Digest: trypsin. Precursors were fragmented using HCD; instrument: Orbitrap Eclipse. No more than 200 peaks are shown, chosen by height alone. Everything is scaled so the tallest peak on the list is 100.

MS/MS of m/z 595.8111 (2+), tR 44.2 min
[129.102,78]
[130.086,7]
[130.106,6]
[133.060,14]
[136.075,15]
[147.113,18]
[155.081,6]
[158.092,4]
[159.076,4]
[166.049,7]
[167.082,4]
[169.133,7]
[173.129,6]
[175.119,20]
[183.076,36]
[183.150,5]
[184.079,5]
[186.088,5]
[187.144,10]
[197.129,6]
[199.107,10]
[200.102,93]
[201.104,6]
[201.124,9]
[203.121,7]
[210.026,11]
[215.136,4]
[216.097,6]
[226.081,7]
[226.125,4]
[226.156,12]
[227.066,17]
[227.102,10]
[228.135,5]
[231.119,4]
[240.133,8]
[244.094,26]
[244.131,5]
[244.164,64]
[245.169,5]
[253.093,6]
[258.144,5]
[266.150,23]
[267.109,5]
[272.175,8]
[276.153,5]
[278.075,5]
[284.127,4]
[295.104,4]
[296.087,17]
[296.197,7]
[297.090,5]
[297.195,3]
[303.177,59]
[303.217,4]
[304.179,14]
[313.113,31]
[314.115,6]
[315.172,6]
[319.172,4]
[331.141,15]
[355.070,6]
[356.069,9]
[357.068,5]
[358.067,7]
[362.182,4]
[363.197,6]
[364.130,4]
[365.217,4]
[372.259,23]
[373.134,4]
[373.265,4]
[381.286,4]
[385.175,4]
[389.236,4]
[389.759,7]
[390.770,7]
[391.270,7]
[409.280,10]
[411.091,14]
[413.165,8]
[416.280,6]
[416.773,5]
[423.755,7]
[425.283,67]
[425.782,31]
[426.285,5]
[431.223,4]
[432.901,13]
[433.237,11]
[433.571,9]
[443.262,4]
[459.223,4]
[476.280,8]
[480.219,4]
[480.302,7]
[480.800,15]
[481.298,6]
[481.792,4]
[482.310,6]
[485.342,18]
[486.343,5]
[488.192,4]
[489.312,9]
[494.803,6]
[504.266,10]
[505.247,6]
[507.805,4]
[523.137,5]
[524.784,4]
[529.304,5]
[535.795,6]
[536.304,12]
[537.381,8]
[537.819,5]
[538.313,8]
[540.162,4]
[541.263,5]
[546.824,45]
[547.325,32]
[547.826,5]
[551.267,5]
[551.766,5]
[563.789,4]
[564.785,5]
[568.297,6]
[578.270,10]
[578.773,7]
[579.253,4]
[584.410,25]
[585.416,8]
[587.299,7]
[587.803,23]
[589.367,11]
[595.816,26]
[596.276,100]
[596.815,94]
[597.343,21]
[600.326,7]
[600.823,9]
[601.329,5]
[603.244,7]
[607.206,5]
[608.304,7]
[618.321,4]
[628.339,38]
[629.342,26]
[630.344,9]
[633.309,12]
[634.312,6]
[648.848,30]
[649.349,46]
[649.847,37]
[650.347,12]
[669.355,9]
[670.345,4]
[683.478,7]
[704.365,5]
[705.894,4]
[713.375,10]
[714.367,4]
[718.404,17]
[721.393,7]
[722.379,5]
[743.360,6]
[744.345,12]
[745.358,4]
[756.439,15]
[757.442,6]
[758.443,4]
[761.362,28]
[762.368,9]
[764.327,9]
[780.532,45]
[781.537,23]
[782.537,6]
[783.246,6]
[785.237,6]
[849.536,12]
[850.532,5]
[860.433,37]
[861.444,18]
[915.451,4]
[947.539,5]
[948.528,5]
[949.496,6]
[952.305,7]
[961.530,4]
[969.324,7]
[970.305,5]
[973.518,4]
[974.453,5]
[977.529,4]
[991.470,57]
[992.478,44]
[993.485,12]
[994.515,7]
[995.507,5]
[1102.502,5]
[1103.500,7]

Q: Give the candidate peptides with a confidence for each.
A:
1) DQS[Phospho]PVVLKPK (99%)

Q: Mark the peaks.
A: 129.102 y1-H2O | 130.086 y1-NH3 | 130.106 y1-H2O isotope | 147.113 y1 | 216.097 a2 | 226.081 b2-H2O | 226.156 y2-H2O | 227.066 b2-NH3 | 244.094 b2 | 244.164 y2 | 245.169 y2 isotope | 296.197 internal PVV | 313.113 b3-H3PO4 | 314.115 b3-H3PO4 isotope | 372.259 y3 | 373.265 y3 isotope | 390.770 y7++ | 409.280 internal PVVL | 411.091 b3 | 425.283 y8-H3PO4++ | 425.782 y8-H3PO4++ isotope | 426.285 y8-H3PO4++ 2nd isotope | 485.342 y4 | 486.343 y4 isotope | 489.312 y9-H3PO4++ | 546.824 prec-H3PO4++ | 547.325 prec-H3PO4++ isotope | 547.826 prec-H3PO4++ 2nd isotope | 584.410 y5 | 585.416 y5 isotope | 587.299 prec-NH3++ | 607.206 b5 | 608.304 b6-H3PO4 | 683.478 y6 | 721.393 b7-H3PO4 | 780.532 y7 | 781.537 y7 isotope | 782.537 y7 2nd isotope | 947.539 y8